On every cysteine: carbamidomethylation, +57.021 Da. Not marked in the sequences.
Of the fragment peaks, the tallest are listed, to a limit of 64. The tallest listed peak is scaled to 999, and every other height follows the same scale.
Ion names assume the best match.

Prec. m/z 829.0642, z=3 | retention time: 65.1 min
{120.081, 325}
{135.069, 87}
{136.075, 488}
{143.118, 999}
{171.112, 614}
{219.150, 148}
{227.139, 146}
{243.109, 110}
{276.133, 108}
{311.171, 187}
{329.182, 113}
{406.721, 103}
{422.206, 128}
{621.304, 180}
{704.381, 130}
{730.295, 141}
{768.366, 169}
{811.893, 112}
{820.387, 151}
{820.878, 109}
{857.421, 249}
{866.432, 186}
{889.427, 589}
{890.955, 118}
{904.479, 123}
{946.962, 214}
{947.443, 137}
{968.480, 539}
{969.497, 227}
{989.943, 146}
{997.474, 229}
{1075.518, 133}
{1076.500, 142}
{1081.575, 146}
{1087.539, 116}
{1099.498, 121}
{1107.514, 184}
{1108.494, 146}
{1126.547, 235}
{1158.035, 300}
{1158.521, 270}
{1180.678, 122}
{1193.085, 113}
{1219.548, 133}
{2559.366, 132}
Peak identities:
120.08: immonium F
136.08: immonium Y
143.12: a2
171.11: b2
276.13: FQ internal
311.17: b4-H2O
329.18: b4
422.21: y3
621.30: y5
730.30: b7
768.37: y6
946.96: y16++
968.48: y8
997.47: y17++
1075.52: y19-CH4SO++
1081.58: y9
1107.51: y19++
1158.04: y20++
Peptide call: AVTGYTDPYTGQQISLFQAM[Oxidation]QK, carrying a sodium ion in place of a proton (+21.982 Da) at an undetermined site (90%)
Protein's organism: Homo sapiens | Precursor neutral mass: 2484.171 Da

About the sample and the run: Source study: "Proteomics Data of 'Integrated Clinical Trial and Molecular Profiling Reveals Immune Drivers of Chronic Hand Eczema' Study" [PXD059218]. organism=Homo sapiens. Recorded for this sample: material: skin. Protein digestion was performed with trypsin. Acquisition: HCD on Orbitrap Exploris 480.